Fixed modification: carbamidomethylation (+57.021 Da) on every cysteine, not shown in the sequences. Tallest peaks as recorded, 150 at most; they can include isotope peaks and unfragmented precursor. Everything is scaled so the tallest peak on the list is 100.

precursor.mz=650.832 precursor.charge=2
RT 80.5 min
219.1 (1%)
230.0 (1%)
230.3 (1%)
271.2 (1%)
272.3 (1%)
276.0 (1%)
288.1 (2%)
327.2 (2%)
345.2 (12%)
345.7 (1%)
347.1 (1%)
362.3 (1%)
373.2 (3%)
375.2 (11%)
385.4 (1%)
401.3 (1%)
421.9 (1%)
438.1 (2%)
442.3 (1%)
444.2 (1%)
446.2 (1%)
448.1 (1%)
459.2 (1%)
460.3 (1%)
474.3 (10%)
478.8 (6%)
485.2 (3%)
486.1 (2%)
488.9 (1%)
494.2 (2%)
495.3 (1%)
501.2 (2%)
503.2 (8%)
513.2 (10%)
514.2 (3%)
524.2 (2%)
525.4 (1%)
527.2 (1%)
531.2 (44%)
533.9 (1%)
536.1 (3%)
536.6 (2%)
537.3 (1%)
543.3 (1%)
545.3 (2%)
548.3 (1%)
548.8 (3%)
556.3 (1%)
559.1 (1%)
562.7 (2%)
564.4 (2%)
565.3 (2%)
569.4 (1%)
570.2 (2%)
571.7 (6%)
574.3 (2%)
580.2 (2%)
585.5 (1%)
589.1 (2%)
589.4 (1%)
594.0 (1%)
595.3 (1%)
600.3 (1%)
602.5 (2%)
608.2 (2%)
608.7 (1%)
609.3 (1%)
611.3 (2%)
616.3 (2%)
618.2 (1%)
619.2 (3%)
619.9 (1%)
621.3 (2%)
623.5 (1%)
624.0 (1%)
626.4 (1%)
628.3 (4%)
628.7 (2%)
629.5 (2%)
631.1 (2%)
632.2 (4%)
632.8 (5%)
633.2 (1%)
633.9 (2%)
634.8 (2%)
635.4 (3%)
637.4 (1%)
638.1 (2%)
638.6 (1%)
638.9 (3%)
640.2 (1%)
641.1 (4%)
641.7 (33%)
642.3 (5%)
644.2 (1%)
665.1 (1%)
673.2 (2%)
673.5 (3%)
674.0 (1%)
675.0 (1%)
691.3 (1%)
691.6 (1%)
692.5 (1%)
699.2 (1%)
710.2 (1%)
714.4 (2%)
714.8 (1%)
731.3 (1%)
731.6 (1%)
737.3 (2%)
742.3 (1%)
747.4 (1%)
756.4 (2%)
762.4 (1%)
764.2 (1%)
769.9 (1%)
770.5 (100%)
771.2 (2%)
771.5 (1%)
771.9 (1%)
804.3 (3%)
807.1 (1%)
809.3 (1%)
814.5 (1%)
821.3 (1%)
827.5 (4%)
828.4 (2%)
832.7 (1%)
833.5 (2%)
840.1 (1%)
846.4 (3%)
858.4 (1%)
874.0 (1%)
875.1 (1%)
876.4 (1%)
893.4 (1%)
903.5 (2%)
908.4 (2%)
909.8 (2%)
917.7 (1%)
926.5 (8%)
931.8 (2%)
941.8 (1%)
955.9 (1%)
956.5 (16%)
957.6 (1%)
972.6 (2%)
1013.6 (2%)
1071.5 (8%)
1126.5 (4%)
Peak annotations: 327.2 (b(4)-H2O) | 345.2 (b(4)) | 375.2 (y(3)) | 474.3 (y(4)) | 478.8 (y(8)^2) | 503.2 (a(5)) | 513.2 (b(5)-H2O) | 531.2 (b(5)) | 628.3 (b(6)) | 641.7 (prec-H2O^2) | 673.5 (y(6)) | 770.5 (y(7)) | 827.5 (b(8)) | 828.4 (b(8) 13C) | 926.5 (b(9)) | 956.5 (y(8)) | 957.6 (y(8) 13C) | 1013.6 (b(10)) | 1071.5 (y(9)) | 1126.5 (b(11))
Peptide candidates:
#1 SAADWPAQVSLR	99%
Chemical formula: C57H89N17O18
Matched intensity: 57%
Backbone bonds with an ion: 8 of 11
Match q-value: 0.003
Taxon: Prymnesium parvum
Precursor neutral mass: 1299.649 Da
Termini: one end was not made by the enzyme
Order not fixed by the main ion series: S1-A3, A7-Q8

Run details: Material from Prymnesium parvum was analysed. Sample details: strain: 12B1; material: lyophilized cell pellet; extract: tryptic peptides (urea/SDS lysate). Enzymatic digestion was performed using trypsin. Fragmentation by CID; spectra measured on Orbitrap Fusion. Fragment m/z values are accurate only to about 0.5.